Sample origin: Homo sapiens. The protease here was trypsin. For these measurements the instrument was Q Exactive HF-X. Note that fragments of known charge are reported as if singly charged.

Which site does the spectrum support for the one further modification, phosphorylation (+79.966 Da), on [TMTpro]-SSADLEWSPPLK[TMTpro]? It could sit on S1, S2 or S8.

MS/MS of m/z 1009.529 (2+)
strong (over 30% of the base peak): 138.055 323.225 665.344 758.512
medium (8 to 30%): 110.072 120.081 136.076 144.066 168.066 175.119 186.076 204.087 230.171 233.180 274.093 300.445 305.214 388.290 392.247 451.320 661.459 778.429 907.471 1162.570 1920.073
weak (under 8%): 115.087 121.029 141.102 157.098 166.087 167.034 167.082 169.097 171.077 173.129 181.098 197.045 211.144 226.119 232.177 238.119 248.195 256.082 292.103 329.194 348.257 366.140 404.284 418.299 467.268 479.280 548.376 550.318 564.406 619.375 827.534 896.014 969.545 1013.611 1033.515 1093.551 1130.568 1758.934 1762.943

Site assignment: S8 ([TMTpro]-SSADLEWS[Phospho]PPLK[TMTpro]). The signal assigned to b4+ at 665.344, b5+ at 778.429 and b6+ at 907.471 is compatible with S8 and not with S2. Judged by b4+ at 665.344, b5+ at 778.429 and b6+ at 907.471, the fit is to S8 and not to S1.

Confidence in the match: confident, 99%
Annotation: y4+ = 758.512, b4+ = 665.344, y1+ = 451.320, intact tag = 305.214, b6+ = 907.471, b8-H3PO4+ = 1162.570, y3+ = 661.459, b5+ = 778.429, b1+ = 392.247, y6-H3PO4+ = 1013.611, y5-H3PO4+ = 827.534, y2+ = 564.406, b2+ = 479.280, b3+ = 550.318, b7+ = 1093.551